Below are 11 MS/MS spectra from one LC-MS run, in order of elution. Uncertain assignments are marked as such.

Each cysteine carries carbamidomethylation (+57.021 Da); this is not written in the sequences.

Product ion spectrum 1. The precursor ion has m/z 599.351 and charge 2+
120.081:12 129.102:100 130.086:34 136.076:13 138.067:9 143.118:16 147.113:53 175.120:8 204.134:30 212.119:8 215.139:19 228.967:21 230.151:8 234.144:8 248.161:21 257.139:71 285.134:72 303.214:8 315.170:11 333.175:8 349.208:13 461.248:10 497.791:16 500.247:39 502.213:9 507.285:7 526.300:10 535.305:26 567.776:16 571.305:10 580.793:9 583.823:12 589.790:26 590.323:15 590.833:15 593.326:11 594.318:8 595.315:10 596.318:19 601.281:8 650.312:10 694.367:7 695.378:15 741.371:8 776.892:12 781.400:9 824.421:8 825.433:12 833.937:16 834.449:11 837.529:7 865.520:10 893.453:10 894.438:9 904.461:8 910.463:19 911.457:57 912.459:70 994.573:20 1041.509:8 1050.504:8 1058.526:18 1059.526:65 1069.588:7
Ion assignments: no ion series assigned
Likeliest peptide: none found

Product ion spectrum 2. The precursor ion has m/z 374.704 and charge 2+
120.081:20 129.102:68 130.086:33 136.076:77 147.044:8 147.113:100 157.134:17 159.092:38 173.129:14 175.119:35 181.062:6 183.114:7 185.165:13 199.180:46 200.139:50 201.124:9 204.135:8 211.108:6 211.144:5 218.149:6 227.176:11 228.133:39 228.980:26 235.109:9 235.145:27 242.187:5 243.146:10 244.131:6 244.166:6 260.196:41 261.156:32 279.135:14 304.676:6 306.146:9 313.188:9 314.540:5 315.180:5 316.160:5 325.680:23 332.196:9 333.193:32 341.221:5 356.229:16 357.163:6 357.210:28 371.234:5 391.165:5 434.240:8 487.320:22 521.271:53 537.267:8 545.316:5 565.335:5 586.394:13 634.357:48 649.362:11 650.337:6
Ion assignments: no ion series assigned
Likeliest peptide: unknown

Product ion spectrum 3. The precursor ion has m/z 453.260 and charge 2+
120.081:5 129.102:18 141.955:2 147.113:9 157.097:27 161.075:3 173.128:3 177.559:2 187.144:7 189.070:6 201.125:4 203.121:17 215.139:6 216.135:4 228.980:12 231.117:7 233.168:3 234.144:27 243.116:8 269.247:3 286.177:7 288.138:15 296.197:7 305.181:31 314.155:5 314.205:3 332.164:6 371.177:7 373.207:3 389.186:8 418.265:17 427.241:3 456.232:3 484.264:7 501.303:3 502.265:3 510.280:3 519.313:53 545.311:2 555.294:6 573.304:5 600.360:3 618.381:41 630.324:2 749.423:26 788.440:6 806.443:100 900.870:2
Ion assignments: no ion series assigned
Likeliest peptide: unidentified

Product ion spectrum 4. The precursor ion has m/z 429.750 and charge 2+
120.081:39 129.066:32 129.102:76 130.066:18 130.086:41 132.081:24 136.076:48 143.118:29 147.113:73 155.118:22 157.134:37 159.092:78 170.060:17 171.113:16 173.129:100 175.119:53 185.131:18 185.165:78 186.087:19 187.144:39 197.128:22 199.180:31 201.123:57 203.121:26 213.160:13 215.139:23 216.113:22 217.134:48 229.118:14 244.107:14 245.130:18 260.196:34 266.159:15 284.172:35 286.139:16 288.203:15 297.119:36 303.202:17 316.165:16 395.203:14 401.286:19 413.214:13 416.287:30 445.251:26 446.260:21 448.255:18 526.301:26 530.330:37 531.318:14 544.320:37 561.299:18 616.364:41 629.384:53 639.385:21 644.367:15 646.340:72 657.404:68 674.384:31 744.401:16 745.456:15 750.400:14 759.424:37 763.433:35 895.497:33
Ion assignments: 147.113 (y1 +K), 303.202 (y3 +GV), 416.287 (y4 +L), 531.318 (y5 +D), 266.159 (y5 2+), 646.340 (y6 +D), 759.424 (y7 +L), 213.160 (b2 +VL), 129.102 (y1-H2O), 130.086 (y1-NH3), 185.165 (a2)
Likeliest peptide: VLDDLGVK - very likely

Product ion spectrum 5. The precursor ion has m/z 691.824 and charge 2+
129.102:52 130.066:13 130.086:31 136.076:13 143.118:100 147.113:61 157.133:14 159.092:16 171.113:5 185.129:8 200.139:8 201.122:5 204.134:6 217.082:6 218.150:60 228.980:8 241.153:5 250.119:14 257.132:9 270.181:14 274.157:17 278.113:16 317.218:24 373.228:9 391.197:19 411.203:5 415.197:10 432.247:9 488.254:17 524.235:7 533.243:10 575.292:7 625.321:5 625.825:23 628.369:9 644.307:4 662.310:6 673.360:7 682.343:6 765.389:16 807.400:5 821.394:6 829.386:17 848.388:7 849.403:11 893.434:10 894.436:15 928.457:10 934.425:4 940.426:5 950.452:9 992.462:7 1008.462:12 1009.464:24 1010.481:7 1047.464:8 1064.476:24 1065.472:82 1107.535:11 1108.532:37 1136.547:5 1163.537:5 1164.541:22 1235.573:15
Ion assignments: 829.386 (y7), 415.197 (y7 2+), 278.113 (b2 +NY), 391.197 (b3 +I), 765.389 (y7-CH4SO), 928.457 (y8-CH4SO), 250.119 (a2), 136.076 (Imm-Y)
Likeliest peptide: NYIYPPEPSM[Oxidation]R - long shot
Likely co-fragmented peptide: MKVDSTWTDVAK, charge 2, m/z 690.84; its peaks: 147.113 (y1), 218.150 (y2), 317.218 (y3), 432.247 (y4), 1064.476 (b9), 1163.537 (b10)

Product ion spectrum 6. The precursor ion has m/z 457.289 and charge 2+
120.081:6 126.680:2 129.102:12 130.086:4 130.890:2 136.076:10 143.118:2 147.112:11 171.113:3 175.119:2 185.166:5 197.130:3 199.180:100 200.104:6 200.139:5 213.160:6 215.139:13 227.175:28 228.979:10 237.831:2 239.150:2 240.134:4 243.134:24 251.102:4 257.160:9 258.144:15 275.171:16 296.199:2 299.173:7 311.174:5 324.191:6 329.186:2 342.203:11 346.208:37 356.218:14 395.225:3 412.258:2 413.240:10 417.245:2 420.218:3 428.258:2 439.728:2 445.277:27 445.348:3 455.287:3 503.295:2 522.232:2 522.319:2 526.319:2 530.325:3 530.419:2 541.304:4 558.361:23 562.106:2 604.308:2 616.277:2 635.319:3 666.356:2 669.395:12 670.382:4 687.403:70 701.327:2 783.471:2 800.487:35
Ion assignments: 147.112 (y1 +K), 275.171 (y2 +Q), 346.208 (y3 +A), 445.277 (y4 +V), 558.361 (y5 +I), 687.403 (y6 +E), 800.487 (y7 +L), 227.175 (b2 +IL), 356.218 (b3 +E), 129.102 (y1-H2O), 130.086 (y1-NH3), 257.160 (y2-H2O), 258.144 (y2-NH3), 669.395 (y6-H2O), 670.382 (y6-NH3), 199.180 (a2), 143.118 (internal VA-CO), 171.113 (internal VA), 185.166 (internal IV-CO), 200.104 (internal AQ), 213.160 (internal IV), 215.139 (internal LE-CO), 243.134 (internal LE), 299.173 (internal VAQ), 324.191 (internal EIV-H2O), 342.203 (internal EIV), 412.258 (internal IVAQ), 413.240 (internal EIVA), 455.287 (internal LEIV)
Likeliest peptide: ILEIVAQK - near certain

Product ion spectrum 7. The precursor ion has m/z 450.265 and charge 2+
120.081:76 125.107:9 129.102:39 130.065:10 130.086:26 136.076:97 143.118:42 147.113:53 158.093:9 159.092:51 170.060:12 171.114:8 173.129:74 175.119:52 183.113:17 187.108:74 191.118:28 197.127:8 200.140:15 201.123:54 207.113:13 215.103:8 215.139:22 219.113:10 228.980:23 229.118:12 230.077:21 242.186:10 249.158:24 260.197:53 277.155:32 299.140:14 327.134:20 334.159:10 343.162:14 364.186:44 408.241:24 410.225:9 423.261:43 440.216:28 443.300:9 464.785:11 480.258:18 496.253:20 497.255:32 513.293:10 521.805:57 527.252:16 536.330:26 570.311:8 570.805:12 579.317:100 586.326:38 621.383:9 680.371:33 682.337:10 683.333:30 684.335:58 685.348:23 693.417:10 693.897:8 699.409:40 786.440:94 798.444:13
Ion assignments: 147.113 (y1 +K), 260.197 (y2 +L), 423.261 (y3 +Y), 586.326 (y4 +Y), 699.409 (y5 +L), 786.440 (y6 +S), 201.123 (b2 +LS), 129.102 (y1-H2O), 130.086 (y1-NH3), 242.186 (y2-H2O), 183.113 (b2-H2O), 173.129 (a2), 364.186 (internal SLY), 440.216 (internal LYY), 527.252 (internal SLYY), 136.076 (Imm-Y)
Likeliest peptide: LSLYYLK - very likely

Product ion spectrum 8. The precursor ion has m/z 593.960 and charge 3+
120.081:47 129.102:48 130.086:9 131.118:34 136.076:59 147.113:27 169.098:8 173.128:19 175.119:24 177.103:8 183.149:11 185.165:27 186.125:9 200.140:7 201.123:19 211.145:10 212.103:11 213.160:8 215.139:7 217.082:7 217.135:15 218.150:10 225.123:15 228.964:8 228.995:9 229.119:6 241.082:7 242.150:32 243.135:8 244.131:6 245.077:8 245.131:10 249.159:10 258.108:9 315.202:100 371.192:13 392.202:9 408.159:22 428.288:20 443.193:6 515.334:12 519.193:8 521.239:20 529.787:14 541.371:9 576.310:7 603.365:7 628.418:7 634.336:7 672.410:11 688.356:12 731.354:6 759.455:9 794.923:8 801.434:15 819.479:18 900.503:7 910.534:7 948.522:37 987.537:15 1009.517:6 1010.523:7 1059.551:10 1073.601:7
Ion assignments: no ion series assigned
Likeliest peptide: no reliable match

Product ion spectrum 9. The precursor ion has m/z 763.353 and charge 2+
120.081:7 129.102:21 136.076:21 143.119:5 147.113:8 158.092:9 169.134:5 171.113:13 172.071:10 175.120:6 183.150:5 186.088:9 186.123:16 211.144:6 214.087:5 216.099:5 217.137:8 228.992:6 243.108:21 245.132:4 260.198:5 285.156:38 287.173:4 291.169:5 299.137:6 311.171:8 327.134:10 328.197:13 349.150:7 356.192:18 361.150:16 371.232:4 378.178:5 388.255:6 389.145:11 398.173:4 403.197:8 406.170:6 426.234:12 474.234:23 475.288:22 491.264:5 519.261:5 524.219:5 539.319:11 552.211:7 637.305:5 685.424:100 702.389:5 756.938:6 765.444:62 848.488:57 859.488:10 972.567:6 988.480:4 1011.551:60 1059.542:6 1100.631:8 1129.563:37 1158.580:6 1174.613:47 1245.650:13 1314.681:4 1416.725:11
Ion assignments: no ion series assigned
Likeliest peptide: none found

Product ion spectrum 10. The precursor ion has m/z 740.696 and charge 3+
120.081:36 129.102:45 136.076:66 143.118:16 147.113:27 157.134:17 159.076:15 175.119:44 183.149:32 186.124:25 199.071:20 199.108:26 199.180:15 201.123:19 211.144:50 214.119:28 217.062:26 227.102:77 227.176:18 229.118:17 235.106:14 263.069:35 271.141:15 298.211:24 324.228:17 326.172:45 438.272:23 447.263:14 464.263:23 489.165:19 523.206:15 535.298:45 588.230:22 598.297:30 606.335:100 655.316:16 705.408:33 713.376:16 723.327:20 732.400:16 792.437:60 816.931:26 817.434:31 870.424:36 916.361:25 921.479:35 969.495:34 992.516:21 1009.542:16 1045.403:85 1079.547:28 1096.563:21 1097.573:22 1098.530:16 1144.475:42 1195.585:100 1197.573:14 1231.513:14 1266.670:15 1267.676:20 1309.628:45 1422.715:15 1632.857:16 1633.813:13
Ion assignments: no ion series assigned
Likeliest peptide: unidentified

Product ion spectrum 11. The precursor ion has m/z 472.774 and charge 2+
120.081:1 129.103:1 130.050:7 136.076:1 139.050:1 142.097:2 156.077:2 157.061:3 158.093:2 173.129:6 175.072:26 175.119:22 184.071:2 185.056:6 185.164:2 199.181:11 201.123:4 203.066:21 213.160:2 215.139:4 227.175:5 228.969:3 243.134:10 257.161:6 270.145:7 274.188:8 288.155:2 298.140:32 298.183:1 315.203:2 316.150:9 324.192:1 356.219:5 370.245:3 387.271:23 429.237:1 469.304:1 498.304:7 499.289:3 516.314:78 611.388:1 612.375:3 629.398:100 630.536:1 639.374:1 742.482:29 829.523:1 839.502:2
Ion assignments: 175.119 (y1 +R), 274.188 (y2 +V), 387.271 (y3 +L), 516.314 (y4 +E), 629.398 (y5 +L), 315.203 (y5 2+), 742.482 (y6 +L), 203.066 (b2 +DS), 316.150 (b3 +L), 429.237 (b4 +L), 158.093 (y1-NH3), 257.161 (y2-NH3), 370.245 (y3-NH3), 498.304 (y4-H2O), 499.289 (y4-NH3), 611.388 (y5-H2O), 612.375 (y5-NH3), 185.056 (b2-H2O), 298.140 (b3-H2O), 175.072 (a2), 288.155 (a3), 173.129 (internal SL-CO), 185.164 (internal LV-CO), 199.181 (internal LL-CO), 201.123 (internal SL), 213.160 (internal LV), 215.139 (internal LE-CO), 227.175 (internal LL), 243.134 (internal LE), 356.219 (internal LLE), 469.304 (internal LLEL)
Likeliest peptide: DSLLELVR - near certain

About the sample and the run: The sample: organism: Metallosphaera javensis and Candidatus Micrarchaeota ARM-1; material: whole cells; treatment: co-culture with symbiont ARM-1. Enzyme used for proteolysis: trypsin. Setup: Orbitrap Exploris 480, HCD.